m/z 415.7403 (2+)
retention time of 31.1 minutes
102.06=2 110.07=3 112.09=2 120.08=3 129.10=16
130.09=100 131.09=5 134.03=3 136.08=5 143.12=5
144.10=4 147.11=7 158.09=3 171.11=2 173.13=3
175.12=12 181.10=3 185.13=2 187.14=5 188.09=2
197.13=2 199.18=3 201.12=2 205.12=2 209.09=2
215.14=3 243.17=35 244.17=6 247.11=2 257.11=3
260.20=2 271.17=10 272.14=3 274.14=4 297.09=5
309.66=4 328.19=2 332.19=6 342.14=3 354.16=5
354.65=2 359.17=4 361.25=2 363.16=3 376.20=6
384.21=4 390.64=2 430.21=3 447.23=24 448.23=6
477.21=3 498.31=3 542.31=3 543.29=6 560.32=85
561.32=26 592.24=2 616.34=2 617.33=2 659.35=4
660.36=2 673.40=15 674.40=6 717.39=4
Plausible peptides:
1. VNGINVSK	probable
PTMs: none; Share of listed intensity explained: 64%; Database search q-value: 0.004; Species: Mus musculus; Observed mass: 829.466 Da
Annotation: 129.10 y(1)-H2O, 130.09 y(1)-NH3, 147.11 y(1), 197.13 b(2)-NH3, 243.17 a(3), 271.17 b(3), 384.21 b(4), 430.21 y(4)-NH3, 447.23 y(4), 448.23 y(4) 13C, 498.31 b(5), 542.31 y(5)-H2O, 543.29 y(5)-NH3, 560.32 y(5), 561.32 y(5) 13C

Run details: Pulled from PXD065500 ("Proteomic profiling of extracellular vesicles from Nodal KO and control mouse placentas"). The sample derives from Mus musculus. EVs from digested placenta isolated by size exclusion chromatography; proteins stacked in SDS-PAGE gel band, reduced, alkylated, trypsin digested; nanoLC EASY-Spray C18, 3 h gradient, Orbitrap Fusion, HCD. Sample details: material: placental extracellular vesicles; time: embryonic day 10.5; extract: size exclusion chromatography EVs, gel band. Peptides were produced with trypsin as the protease. Instrument for these spectra: Orbitrap Fusion. MS2 resolution: low (0.5 m/z tolerance).